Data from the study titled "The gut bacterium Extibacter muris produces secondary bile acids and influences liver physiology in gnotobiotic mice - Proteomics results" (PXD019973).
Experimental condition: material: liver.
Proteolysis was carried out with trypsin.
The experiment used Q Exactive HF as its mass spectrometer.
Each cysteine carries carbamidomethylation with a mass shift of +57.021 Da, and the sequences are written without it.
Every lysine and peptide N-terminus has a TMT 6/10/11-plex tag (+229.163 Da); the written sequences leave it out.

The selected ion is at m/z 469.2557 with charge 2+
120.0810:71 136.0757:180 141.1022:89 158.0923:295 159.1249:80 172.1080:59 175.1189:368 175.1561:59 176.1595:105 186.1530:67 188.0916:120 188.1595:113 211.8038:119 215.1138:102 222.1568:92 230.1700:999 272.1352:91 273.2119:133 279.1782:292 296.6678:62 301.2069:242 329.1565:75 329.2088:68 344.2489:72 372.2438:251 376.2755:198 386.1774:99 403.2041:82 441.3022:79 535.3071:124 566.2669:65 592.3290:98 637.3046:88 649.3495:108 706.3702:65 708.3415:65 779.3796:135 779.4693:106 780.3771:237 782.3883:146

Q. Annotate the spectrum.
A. 175.1189 y1 +R, 403.2041 y5, 566.2669 y6 +Y, 637.3046 y7 +A, 301.2069 b1 +A, 372.2438 b2 +A, 535.3071 b3 +Y, 592.3290 b4 +G, 649.3495 b5 +G, 706.3702 b6 +G, 158.0923 y1-NH3, 215.1138 y2-NH3, 272.1352 y3-NH3, 329.1565 y4-NH3, 386.1774 y5-NH3, 273.2119 a1, 344.2489 a2, 136.0757 imm. Y, 230.1700 whole tag

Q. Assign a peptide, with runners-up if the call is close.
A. AAYGGGGR
Probability: 0.99

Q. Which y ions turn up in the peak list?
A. y1, y5, y6 and y7.

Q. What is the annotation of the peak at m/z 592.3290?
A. For m/z 592.3290, the assignment is b4: the first 4 residues (AAYG), charge 1+.

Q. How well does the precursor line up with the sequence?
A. The computed m/z is 469.2563; the error is therefore -1.2 ppm.

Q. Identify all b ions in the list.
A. b1, b2, b3, b4, b5 and b6.